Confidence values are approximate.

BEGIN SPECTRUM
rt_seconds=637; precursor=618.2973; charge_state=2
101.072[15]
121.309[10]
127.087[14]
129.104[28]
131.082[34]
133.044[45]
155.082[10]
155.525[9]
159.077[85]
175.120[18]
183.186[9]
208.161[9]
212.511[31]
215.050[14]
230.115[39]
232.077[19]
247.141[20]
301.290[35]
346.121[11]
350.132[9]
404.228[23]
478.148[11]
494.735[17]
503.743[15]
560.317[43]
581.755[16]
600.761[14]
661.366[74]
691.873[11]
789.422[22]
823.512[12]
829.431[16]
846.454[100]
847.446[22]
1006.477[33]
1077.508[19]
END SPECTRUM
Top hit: SAAC[Carbamidomethyl]GQTGVQTR 99%
Modified residues: carbamidomethylation on C4; Molecular formula: C47H82N18O19S; Monoisotopic mass: 1234.5724 Da; Matched intensity: 69%; Bond coverage: 8 of 11; From protein: Cartilage intermediate layer protein 1 (CILP, O75339); Organism: Homo sapiens; Precursor neutral mass: 1234.580 Da
Assignments: 101.07 is imm. Q, 131.08 is a2, 133.04 is imm. C(cam), 159.08 is b2, 175.12 is y1, 230.12 is b3, 232.08 is int. AC[Carbamidomethyl], 346.12 is int. C[Carbamidomethyl]GQ, 404.23 is y3, 494.74 is y9-H2O++, 503.74 is y9++, 560.32 is y5, 661.37 is y6, 789.42 is y7, 829.43 is y8-NH3, 846.45 is y8, 1006.48 is y9, 1077.51 is y10

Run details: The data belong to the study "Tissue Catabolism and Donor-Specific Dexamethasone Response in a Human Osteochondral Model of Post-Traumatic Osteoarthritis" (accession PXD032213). organism=Homo sapiens. Recorded for this sample: material: explant culture medium; clinical group: normal (Collins grade 0-1); treatment: mechanical injury + TNF-alpha/IL-6/sIL-6R; dose: 60% strain impact; 25 ng/mL TNF-alpha + 50 ng/mL IL-6 + 250 ng/mL sIL-6R; time: pooled medium days 3-21; medium: low-glucose phenol red-free DMEM. Protease: trypsin. Mass spectrometer Q Exactive HF-X, fragmentation HCD.